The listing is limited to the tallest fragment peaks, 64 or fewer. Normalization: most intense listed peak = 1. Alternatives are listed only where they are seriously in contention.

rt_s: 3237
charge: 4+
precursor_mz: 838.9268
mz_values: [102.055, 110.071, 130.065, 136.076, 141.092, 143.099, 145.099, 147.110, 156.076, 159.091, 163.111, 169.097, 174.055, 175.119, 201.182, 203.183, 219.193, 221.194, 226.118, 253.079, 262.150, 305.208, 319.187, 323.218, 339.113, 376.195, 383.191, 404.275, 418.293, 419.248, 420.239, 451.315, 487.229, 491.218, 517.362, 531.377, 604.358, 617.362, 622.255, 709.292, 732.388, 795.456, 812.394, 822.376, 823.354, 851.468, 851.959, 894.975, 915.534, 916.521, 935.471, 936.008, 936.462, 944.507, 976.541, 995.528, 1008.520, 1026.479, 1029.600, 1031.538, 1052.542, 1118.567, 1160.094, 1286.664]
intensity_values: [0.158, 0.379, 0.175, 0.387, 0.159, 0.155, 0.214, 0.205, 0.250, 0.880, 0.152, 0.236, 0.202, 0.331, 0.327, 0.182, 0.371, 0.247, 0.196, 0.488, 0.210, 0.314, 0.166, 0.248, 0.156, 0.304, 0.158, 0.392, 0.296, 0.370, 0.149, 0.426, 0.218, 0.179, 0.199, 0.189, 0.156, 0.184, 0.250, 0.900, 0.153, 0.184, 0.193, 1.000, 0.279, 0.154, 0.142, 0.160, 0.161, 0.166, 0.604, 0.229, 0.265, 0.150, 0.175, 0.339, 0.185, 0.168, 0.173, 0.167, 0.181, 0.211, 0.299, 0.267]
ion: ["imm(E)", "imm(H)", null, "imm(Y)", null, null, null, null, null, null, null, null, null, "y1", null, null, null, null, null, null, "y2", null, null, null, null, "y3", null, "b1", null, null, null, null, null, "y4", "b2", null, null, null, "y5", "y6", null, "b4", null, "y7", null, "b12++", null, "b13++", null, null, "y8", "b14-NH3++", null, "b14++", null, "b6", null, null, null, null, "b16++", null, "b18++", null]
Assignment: [iTRAQ8plex]-VLYDAEISQIHQSVTDTNVILSMDNSR 0.99
Mods: an iTRAQ 8-plex tag on the N-terminus | Matched intensity: 41% | Observed mass: 3351.678 Da | Stretches of unproven order: Y3-D4, A5-E6, I7-Q12, T15-D16, T17-N18

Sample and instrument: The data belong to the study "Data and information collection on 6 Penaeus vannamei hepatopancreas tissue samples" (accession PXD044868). The material is from Penaeus vannamei. Recorded for this sample: material: hepatopancreas; treatment: white spot syndrome virus infection; time: 12 h post infection. Digestion protease: trypsin. Instrument: Q Exactive HF.